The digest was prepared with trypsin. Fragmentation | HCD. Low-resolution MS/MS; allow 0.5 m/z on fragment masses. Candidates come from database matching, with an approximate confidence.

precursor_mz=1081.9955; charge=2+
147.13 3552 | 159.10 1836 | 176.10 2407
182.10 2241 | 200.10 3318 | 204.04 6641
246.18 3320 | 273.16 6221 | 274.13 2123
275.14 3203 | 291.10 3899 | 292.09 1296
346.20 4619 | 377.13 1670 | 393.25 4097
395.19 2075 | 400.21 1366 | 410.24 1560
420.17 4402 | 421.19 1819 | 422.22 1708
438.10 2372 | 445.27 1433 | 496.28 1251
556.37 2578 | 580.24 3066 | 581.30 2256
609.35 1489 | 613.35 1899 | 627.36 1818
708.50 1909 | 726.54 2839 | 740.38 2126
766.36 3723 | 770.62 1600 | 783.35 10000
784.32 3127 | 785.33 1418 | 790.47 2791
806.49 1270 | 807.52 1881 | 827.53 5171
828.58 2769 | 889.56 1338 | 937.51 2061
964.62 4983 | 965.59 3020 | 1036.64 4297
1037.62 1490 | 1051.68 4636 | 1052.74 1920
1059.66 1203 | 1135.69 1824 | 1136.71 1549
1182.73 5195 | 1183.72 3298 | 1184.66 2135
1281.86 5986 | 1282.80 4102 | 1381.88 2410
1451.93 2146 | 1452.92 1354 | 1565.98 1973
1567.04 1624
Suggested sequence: [Carbamyl]-C[Carbamidomethyl]SFC[Carbamidomethyl]NAVVMSHGTLYFVK (prob. 0.90)
Formula: C95H143N25O27S3; Calculated monoisotopic mass: 2161.9747 Da; Explained intensity: 63%; Bonds covered: 16 of 17; Neutral mass: 2161.976 Da
Labelled peaks: 147.13 -> y1, 176.10 -> a1, 204.04 -> b1, 246.18 -> y2, 273.16 -> b2-H2O, 291.10 -> b2, 393.25 -> y3, 410.24 -> a3, 420.17 -> b3-H2O, 438.10 -> b3, 556.37 -> y4, 580.24 -> b4-H2O, 726.54 -> y13++, 766.36 -> b6-NH3, 770.62 -> y6, 783.35 -> b6, 784.32 -> b6 isotope, 827.53 -> y7, 828.58 -> y7 isotope, 964.62 -> y8, 965.59 -> y8 isotope, 1051.68 -> y9, 1052.74 -> y9 isotope, 1182.73 -> y10, 1183.72 -> y10 isotope, 1281.86 -> y11, 1282.80 -> y11 isotope, 1451.93 -> y13, 1452.92 -> y13 isotope, 1565.98 -> y14, 1567.04 -> y14 isotope